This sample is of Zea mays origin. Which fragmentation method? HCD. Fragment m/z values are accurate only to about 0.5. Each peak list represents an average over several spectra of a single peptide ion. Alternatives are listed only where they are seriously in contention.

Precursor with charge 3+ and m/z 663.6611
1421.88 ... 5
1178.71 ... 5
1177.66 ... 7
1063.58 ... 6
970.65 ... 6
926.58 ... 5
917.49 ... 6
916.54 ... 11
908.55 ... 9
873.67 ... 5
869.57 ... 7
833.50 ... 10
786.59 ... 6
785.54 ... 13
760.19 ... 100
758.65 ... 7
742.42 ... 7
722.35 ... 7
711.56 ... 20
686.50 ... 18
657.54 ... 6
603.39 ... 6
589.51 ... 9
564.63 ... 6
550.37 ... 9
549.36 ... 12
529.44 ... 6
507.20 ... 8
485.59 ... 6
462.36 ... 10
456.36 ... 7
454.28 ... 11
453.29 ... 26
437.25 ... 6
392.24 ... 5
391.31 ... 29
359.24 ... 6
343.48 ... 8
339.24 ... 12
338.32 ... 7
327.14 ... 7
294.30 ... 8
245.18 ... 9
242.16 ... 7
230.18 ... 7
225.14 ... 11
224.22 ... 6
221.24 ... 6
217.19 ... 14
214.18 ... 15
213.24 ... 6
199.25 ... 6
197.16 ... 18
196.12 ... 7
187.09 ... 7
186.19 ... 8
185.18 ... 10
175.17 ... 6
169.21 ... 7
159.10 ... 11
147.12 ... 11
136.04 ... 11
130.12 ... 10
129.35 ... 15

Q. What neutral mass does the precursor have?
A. Computed: 1987.961 Da. Method: (m/z − 1.00728) × 3.

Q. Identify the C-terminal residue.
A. Lysine, written K.

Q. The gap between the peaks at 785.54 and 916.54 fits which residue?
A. The separation is 131.00, consistent with methionine (M) at residue mass 131.04.

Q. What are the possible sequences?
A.
  QLNDPPFNFMVHSAPFK (confidence 99%)

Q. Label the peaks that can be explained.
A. y1 147.12; y2 294.30; y3 391.31; y3²⁺ 196.12; y4 462.36; y5 549.36; y6 686.50; y7 785.54; y8 916.54; y9 1063.58; y10 1177.66; y10²⁺ 589.51; y12 1421.88; y12²⁺ 711.56; y13²⁺ 760.19; y13³⁺ 507.20; b2 242.16; b8 926.58; b2-H2O 224.22; b2-NH3 225.14; b3-H2O 338.32; b3-NH3 339.24; b4-H2O 453.29; b8-H2O 908.55; a2 214.18; y3 iso1 392.24; y7 iso1 786.59; y8 iso1 917.49; y10 iso1 1178.71

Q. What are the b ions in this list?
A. b2 and b8.